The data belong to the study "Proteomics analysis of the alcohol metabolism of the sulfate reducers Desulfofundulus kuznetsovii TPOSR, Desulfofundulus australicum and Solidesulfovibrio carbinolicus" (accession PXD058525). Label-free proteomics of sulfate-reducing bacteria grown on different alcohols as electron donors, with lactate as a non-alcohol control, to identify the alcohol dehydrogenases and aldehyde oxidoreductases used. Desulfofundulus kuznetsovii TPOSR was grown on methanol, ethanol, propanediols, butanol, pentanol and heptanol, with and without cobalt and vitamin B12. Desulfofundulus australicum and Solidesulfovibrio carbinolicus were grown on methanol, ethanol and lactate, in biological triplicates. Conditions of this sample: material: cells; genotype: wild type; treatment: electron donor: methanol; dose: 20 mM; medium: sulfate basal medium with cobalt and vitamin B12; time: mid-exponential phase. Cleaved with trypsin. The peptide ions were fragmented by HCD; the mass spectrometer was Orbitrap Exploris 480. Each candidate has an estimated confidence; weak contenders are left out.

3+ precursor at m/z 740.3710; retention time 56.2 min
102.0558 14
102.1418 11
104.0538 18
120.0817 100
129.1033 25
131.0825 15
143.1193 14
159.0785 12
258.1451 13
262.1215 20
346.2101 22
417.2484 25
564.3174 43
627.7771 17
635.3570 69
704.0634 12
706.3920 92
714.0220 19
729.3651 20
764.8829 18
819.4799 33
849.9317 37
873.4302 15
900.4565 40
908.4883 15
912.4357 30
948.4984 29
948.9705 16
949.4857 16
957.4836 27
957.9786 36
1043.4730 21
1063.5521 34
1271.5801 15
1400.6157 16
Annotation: -
Candidate sequences: no peptide assigned
Precursor neutral mass: 2218.091 Da